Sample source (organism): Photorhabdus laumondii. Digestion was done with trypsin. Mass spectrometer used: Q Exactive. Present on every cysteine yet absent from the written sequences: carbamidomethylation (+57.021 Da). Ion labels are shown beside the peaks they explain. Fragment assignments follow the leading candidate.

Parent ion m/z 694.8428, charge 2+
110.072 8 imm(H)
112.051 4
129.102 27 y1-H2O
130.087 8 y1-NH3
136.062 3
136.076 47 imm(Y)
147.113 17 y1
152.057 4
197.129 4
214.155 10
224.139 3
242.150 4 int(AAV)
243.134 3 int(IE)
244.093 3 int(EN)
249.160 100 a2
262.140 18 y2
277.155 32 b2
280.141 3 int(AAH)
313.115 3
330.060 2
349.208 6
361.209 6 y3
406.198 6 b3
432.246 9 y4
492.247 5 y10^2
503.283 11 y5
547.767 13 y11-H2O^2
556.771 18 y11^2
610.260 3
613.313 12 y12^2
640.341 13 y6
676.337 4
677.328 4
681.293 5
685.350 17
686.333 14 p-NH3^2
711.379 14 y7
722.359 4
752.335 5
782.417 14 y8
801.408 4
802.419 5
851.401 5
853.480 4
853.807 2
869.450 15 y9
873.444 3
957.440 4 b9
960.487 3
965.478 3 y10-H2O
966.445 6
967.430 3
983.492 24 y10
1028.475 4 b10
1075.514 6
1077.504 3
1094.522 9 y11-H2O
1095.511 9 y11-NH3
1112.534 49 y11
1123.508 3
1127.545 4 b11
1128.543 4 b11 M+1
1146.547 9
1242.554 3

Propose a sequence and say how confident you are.
YIENSAAHAAVDK, probability 99%

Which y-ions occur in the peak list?
y1, y2, y3, y4, y5, y6, y7, y8, y9, y10, y11 and y12.

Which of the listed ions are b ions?
b2, b3, b9, b10 and b11.